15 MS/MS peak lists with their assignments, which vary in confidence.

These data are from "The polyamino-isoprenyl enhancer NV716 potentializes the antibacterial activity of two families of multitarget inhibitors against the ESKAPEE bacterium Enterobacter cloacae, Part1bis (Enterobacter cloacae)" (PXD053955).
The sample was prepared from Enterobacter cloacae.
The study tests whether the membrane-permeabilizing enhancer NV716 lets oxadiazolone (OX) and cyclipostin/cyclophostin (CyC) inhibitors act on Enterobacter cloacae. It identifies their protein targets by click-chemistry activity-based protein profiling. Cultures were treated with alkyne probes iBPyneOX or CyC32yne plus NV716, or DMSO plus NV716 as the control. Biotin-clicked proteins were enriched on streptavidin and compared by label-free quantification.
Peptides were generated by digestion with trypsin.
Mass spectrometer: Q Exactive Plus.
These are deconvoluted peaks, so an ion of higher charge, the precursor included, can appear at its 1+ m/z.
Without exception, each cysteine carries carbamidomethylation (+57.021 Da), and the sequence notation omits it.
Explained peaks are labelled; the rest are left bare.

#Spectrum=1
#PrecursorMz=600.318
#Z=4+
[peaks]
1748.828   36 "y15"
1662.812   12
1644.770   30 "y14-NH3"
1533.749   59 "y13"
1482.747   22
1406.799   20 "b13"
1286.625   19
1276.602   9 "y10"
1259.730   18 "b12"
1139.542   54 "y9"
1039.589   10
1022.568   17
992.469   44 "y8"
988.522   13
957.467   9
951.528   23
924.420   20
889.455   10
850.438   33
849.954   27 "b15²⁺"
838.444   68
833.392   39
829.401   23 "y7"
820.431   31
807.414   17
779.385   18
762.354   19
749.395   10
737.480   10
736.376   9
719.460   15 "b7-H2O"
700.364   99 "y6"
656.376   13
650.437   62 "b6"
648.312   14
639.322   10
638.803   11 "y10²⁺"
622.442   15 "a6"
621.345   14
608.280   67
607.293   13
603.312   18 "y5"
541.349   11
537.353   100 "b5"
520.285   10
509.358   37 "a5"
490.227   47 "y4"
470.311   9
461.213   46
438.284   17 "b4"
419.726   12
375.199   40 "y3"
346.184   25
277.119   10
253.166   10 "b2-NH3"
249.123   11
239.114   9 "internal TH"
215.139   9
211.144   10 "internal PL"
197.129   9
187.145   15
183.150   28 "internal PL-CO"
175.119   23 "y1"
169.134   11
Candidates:
  LRPAVLSQGVTHFYEPLDAER: 0.99
Monoisotopic mass: 2397.2441 Da
Explained intensity: 55%
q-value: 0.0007

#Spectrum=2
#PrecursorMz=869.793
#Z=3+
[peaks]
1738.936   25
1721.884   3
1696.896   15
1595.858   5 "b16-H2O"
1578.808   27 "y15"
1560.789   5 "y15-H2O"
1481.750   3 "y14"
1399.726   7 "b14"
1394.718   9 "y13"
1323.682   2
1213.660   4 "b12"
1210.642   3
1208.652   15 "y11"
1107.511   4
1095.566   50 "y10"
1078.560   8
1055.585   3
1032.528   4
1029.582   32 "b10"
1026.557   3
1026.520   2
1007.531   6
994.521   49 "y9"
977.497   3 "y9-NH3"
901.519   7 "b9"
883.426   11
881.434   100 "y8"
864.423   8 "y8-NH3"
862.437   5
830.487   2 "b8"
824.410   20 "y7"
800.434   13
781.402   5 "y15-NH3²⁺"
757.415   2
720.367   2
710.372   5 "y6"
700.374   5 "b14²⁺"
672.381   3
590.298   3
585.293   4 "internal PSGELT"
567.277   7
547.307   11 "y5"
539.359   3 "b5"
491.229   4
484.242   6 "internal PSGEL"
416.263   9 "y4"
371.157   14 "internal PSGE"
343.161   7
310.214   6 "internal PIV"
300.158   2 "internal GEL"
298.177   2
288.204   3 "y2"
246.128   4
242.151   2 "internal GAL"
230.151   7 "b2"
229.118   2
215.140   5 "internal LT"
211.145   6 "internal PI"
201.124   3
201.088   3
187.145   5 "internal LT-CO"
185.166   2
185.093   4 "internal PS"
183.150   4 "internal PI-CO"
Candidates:
  TKPIVFSGAQPSGELTIGNYMGALR: 0.99
Monoisotopic mass: 2606.3527 Da
Explained intensity: 75%
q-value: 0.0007

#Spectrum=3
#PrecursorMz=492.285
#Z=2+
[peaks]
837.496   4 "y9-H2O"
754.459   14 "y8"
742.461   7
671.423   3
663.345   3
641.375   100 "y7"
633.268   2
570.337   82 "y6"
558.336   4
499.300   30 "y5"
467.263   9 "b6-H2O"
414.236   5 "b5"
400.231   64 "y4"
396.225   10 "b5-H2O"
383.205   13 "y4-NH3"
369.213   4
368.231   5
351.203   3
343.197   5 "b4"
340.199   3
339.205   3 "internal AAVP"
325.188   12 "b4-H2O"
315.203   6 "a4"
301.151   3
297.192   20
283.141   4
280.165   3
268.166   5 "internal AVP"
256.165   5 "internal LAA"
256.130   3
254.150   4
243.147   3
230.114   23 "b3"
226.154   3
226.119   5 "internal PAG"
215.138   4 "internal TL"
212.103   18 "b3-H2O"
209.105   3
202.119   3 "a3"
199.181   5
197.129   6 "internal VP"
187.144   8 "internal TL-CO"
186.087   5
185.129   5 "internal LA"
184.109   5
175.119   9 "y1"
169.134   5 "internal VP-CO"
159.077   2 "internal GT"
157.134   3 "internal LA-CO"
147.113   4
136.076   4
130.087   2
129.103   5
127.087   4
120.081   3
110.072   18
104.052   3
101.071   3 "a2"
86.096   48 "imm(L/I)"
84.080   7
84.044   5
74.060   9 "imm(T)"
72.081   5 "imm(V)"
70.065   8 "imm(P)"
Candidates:
  AGTLAAVPAGR: 0.99
Monoisotopic mass: 982.5560 Da
Explained intensity: 78%
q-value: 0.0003

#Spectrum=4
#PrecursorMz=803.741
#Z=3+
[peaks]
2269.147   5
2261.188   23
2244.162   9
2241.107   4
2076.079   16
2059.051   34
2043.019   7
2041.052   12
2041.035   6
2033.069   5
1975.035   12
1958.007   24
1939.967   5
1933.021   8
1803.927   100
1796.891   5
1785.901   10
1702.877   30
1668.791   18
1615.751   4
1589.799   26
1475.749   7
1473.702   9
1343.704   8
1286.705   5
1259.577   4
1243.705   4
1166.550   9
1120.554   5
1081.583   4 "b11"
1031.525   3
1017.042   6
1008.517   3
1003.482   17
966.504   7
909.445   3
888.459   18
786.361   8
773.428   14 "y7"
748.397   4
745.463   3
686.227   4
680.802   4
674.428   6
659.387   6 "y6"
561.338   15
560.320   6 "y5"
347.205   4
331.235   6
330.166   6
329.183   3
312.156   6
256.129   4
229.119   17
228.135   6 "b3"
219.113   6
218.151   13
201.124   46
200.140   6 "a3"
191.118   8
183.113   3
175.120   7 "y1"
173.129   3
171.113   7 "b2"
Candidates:
  AVGESVAKPLEYYDNNVNGTLR: 0.85
Monoisotopic mass: 2408.1972 Da
Explained intensity: 8%
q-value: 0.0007

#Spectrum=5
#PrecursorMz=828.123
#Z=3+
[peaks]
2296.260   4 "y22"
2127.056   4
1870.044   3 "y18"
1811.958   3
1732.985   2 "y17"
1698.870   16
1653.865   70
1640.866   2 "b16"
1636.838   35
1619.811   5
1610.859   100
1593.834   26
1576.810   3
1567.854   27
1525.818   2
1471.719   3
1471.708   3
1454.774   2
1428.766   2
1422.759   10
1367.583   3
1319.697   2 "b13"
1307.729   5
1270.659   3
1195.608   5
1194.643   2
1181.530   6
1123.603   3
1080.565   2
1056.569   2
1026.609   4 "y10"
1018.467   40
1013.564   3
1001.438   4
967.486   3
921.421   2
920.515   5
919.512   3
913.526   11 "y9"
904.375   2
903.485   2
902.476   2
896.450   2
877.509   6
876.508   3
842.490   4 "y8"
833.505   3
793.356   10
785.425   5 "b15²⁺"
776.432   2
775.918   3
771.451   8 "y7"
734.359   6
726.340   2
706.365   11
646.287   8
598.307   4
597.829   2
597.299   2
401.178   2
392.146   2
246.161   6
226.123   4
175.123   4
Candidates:
  VSPESLHASALLNHLAAPLPAFAR: 0.90
Monoisotopic mass: 2481.3492 Da
Explained intensity: 8%
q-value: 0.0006

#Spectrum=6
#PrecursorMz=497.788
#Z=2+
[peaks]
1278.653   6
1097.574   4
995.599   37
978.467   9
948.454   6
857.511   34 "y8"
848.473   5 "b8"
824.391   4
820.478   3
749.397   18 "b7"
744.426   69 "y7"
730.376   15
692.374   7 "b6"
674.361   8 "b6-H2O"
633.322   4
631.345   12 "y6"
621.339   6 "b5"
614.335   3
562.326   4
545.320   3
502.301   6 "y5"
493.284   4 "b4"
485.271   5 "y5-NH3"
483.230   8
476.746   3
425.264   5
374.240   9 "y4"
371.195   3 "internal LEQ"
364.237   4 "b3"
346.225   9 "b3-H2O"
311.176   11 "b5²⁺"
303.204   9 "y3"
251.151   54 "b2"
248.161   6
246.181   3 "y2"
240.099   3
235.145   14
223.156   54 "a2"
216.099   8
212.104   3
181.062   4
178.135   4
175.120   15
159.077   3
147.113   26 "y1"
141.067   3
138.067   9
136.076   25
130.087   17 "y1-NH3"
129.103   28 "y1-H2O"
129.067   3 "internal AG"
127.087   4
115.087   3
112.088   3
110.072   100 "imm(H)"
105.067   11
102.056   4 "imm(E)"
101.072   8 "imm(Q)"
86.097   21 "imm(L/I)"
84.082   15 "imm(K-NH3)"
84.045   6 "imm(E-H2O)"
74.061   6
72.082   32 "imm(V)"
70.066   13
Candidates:
  HLLEQAGVK: 0.99
Monoisotopic mass: 993.5607 Da
Explained intensity: 70%
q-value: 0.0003

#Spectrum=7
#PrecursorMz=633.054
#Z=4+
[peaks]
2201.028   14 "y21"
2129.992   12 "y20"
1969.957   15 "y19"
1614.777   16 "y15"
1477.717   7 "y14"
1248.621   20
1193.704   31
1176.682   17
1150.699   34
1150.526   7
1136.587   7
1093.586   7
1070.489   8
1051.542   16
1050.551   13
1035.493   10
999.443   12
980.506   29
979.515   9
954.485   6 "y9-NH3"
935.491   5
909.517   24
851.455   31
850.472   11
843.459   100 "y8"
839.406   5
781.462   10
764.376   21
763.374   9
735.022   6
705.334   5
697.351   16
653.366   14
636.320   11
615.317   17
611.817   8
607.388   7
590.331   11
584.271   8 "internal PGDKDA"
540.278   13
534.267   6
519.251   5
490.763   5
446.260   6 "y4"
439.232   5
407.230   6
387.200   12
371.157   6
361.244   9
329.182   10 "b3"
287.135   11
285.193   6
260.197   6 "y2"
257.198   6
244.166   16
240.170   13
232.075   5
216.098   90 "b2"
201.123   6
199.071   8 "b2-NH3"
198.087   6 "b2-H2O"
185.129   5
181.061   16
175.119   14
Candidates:
  SQLACGNLAHGFAACQPGDKDALK: 0.90
Monoisotopic mass: 2528.1900 Da
Explained intensity: 34%
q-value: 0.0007

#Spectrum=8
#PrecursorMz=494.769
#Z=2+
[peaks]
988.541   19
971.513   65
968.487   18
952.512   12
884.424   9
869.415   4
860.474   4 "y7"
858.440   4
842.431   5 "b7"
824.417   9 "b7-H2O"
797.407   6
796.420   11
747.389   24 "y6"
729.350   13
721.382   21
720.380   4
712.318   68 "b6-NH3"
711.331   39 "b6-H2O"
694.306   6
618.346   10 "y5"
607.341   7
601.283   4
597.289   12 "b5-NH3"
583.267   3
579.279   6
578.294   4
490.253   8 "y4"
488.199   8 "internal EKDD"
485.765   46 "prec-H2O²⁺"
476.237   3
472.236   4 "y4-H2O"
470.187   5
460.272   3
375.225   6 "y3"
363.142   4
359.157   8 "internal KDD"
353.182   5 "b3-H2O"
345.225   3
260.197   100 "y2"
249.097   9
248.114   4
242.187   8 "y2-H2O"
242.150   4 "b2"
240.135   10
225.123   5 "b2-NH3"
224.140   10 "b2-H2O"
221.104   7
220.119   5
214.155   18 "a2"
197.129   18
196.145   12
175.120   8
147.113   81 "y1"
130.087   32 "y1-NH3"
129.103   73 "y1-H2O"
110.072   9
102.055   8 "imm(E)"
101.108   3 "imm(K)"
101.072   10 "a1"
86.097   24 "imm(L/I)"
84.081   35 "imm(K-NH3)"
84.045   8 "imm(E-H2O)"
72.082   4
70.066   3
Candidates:
  QLEKDDIK: 0.99
Monoisotopic mass: 987.5237 Da
Explained intensity: 68%
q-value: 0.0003

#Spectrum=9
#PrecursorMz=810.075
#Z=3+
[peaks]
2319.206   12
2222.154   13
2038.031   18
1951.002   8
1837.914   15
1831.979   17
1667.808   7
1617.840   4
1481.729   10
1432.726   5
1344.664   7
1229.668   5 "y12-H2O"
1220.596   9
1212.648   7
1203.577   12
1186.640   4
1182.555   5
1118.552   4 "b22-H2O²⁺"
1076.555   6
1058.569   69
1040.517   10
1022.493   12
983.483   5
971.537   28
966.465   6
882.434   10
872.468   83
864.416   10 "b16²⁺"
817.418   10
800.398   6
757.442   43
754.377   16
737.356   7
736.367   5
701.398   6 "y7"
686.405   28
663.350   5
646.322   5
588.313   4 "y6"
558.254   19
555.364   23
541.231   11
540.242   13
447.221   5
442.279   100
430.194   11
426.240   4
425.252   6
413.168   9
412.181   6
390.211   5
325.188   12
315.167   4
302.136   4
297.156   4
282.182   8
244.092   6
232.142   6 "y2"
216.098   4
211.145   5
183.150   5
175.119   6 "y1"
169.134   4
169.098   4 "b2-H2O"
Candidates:
  VSTEEVHQAAEYQAAILADVAGR: 0.60

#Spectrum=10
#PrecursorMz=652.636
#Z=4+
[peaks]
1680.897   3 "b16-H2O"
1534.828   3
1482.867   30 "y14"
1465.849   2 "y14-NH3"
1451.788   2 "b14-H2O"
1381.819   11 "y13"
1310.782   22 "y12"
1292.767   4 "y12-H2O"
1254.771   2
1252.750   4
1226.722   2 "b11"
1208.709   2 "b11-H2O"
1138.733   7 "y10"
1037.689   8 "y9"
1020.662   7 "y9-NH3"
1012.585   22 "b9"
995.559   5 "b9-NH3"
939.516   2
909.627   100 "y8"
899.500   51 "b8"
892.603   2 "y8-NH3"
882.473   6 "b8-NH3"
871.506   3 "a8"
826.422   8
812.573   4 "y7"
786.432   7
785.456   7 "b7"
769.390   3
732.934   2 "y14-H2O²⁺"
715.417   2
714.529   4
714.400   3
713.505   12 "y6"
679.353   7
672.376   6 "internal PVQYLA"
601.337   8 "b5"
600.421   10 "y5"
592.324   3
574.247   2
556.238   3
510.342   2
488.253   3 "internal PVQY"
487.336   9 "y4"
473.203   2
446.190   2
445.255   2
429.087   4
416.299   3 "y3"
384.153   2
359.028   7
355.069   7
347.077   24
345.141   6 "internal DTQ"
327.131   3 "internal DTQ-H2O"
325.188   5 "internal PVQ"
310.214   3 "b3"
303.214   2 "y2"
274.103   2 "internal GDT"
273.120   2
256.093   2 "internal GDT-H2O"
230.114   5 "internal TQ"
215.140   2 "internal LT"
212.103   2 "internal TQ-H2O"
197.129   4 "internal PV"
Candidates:
  IPVQYLANLLTAGDTQPVLLALKR: 0.99
Monoisotopic mass: 2606.5160 Da
Explained intensity: 79%
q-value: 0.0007

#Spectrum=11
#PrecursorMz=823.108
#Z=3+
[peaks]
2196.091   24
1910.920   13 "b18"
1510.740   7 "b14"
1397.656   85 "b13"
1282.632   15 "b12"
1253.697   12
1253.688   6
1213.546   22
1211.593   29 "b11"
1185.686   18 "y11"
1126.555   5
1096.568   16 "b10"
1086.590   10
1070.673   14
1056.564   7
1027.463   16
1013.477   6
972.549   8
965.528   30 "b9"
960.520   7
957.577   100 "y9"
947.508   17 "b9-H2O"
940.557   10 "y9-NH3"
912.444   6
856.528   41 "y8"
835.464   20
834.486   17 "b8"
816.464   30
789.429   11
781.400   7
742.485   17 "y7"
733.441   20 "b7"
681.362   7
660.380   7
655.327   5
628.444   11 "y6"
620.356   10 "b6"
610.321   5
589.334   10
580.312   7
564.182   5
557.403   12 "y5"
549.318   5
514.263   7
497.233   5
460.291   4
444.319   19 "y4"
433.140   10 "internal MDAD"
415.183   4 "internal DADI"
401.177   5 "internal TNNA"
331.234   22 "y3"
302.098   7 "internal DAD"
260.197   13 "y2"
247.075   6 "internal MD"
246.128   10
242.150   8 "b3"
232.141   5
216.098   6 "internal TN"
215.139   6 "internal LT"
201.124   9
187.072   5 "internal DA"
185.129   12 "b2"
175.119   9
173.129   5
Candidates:
  ALGLQHLTMMDADITNNALLALK: 0.99
Monoisotopic mass: 2466.2975 Da
Explained intensity: 65%
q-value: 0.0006

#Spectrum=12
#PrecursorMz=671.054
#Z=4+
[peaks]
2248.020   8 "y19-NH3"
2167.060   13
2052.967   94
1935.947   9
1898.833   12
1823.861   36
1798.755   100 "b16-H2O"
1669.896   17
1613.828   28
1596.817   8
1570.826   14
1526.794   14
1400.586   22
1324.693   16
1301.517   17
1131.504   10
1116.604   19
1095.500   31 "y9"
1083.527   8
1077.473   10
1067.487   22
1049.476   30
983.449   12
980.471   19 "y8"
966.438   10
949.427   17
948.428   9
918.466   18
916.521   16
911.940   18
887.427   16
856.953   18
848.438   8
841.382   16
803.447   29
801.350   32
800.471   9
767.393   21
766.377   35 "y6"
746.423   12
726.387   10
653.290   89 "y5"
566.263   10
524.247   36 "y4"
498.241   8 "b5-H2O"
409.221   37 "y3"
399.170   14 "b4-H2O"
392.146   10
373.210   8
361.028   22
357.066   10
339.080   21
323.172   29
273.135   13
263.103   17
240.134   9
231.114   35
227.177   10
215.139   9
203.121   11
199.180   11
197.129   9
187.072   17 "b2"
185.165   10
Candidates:
  EGVMVYCHTTGHTIDDVLEDYAR: 0.45
  EGVMVYCHTTGHTLDDVLEDYAR: 0.45
Leucine and isoleucine cannot be told apart here.

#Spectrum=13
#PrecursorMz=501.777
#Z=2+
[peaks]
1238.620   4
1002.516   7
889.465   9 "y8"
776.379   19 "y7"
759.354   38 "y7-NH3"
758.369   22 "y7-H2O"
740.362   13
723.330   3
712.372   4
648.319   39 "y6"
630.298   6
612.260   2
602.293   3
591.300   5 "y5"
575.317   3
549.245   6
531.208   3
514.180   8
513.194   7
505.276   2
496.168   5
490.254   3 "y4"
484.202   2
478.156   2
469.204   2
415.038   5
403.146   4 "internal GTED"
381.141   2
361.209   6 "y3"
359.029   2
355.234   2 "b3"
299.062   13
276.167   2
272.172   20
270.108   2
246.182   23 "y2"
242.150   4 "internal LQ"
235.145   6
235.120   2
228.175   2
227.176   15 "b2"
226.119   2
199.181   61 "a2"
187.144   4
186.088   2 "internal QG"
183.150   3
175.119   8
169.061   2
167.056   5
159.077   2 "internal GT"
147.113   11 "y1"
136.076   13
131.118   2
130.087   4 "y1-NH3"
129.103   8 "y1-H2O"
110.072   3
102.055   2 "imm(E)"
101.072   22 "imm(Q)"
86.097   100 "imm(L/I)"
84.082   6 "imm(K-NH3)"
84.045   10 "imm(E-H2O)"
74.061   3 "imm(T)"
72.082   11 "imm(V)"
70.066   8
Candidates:
  LLQGTEDVK: 0.99
Monoisotopic mass: 1001.5393 Da
Explained intensity: 69%
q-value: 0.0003

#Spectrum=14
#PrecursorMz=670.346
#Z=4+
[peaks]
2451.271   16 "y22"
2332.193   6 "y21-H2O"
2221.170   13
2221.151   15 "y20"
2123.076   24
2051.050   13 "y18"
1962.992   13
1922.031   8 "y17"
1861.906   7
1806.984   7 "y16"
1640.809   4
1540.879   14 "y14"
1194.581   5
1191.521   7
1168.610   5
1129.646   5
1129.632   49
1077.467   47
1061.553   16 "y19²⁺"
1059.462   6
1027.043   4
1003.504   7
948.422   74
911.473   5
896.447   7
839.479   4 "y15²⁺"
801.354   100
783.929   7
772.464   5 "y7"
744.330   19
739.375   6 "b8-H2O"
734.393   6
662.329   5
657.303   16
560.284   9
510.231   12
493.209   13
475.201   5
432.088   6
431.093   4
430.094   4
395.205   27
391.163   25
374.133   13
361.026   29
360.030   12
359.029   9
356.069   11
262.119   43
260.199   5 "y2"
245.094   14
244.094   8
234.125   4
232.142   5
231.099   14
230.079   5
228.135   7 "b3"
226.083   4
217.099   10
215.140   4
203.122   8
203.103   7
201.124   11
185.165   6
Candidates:
  GAVTEVAEDEHPRAETTLEQLAALK: 0.90
Monoisotopic mass: 2677.3559 Da
Explained intensity: 14%
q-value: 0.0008

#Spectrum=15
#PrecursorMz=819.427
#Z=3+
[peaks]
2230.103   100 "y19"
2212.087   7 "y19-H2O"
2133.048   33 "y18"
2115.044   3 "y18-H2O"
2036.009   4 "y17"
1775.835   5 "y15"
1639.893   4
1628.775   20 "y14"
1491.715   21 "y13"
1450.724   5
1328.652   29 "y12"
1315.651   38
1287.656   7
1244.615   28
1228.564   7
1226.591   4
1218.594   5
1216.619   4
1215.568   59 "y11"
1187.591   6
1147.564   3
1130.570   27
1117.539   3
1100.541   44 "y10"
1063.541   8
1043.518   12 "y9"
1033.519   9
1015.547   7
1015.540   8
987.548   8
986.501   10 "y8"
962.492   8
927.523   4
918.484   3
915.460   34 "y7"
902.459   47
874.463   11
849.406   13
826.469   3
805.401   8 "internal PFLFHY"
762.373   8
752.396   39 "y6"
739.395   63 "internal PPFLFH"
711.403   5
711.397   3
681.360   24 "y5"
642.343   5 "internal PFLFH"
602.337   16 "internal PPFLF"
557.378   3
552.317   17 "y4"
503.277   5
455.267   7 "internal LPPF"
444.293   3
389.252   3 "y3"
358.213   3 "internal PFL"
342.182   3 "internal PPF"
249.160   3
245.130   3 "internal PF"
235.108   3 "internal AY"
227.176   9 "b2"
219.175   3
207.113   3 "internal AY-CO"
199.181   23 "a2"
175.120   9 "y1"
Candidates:
  ILPPFLFHYIDGGAYAEYTLR: 0.99
Monoisotopic mass: 2455.2576 Da
Explained intensity: 67%
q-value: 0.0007